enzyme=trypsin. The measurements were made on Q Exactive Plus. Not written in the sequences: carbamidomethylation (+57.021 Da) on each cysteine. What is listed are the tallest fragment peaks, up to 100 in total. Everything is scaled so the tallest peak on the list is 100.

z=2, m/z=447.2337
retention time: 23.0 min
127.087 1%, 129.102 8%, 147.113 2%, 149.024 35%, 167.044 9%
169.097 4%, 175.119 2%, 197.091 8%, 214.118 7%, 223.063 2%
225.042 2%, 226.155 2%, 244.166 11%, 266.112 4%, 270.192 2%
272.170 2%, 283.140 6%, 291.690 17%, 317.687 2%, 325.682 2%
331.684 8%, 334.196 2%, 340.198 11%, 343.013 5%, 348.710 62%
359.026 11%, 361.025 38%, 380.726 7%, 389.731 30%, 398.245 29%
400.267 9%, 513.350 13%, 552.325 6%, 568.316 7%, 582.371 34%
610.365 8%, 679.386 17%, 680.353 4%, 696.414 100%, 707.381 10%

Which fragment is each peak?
[(129.102, "y1-H2O"), (147.113, "y1"), (197.091, "b2-NH3"), (214.118, "b2"), (226.155, "y2-H2O"), (244.166, "y2"), (270.192, "int(LR)"), (283.140, "b3-H3PO4"), (291.690, "y5-H3PO4²⁺"), (348.710, "y6-H3PO4²⁺"), (398.245, "precursor-H3PO4²⁺"), (400.267, "y3"), (513.350, "y4"), (552.325, "b5-H3PO4"), (582.371, "y5-H3PO4"), (680.353, "y5"), (696.414, "y6-H3PO4")]

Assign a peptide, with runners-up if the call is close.
VNS[Phospho]LRPK (prob. 0.99)

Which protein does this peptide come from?
G-patch domain and KOW motifs-containing protein (GPKOW, Q92917), residues 195 to 201.